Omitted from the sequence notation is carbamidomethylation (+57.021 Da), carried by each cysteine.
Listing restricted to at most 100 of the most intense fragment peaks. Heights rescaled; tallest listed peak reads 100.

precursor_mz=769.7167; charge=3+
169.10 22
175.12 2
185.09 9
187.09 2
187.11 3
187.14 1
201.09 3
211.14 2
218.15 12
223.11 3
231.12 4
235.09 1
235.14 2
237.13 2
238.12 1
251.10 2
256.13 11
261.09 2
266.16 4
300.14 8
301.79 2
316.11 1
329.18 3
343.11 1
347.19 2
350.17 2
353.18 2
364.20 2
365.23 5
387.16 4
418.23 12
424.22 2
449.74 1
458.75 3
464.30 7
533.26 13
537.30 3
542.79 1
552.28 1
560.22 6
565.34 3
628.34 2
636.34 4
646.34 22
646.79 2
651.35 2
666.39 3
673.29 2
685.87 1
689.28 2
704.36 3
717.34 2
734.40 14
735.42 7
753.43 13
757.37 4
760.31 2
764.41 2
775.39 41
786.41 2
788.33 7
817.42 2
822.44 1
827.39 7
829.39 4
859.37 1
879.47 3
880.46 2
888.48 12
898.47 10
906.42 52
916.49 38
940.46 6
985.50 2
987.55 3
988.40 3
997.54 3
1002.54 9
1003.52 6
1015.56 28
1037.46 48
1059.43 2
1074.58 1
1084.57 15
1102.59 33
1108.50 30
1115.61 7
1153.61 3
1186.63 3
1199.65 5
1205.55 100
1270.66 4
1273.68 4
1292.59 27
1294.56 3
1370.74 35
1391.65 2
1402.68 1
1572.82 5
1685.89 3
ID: KHVVTTSYVSPAMMELDAEAK - 99%
Modified residues: none; Chemical formula: C100H163N25O33S2; Precursor error: -0.2 ppm; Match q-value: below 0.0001; From protein: Saccharopine dehydrogenase [NADP(+), L-glutamate-forming] (SMACR_02595, A0A8S9A061); Location: 86-106; Order not fixed by the main ion series: K1-H2, A20-K21
Annotated peaks: 218.15 (y2) | 347.19 (y3) | 418.23 (y4) | 533.26 (y5) | 646.34 (y6) | 775.39 (y7) | 906.42 (y8) | 1037.46 (y9) | 1108.50 (y10) | 1205.55 (y11) | 1292.59 (y12) | 646.79 (y12++) | 1391.65 (y13) | 266.16 (b2) | 365.23 (b3) | 464.30 (b4) | 565.34 (b5) | 666.39 (b6) | 753.43 (b7) | 916.49 (b8) | 458.75 (b8++) | 1015.56 (b9) | 1102.59 (b10) | 1199.65 (b11) | 1270.66 (b12) | 329.18 (y3-H2O) | 757.37 (y7-H2O) | 735.42 (b7-H2O) | 898.47 (b8-H2O) | 449.74 (b8-H2O++) | 997.54 (b9-H2O) | 1084.57 (b10-H2O) | 542.79 (b10-H2O++) | 169.10 (internal PA) | 185.09 (internal SP) | 187.11 (internal VS) | 201.09 (internal AE) | 223.11 (internal SY-CO) | 237.13 (internal HV) | 238.12 (internal SPA-H2O) | 251.10 (internal SY) | 256.13 (internal SPA) | 261.09 (internal ME) | 300.14 (internal PAM) | 316.11 (internal DAE) | 350.17 (internal SYV) | 560.22 (internal PAMME)

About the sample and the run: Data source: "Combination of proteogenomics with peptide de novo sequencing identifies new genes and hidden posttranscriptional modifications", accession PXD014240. Source species: Sordaria macrospora. Experimental condition: strain: R19027 (wild type); genotype: wild type; genome: PRJNA391581; material: mycelium; time: 7 days; medium: BMM liquid medium; method: trypsin digestion, pH 8. Digestion: trypsin.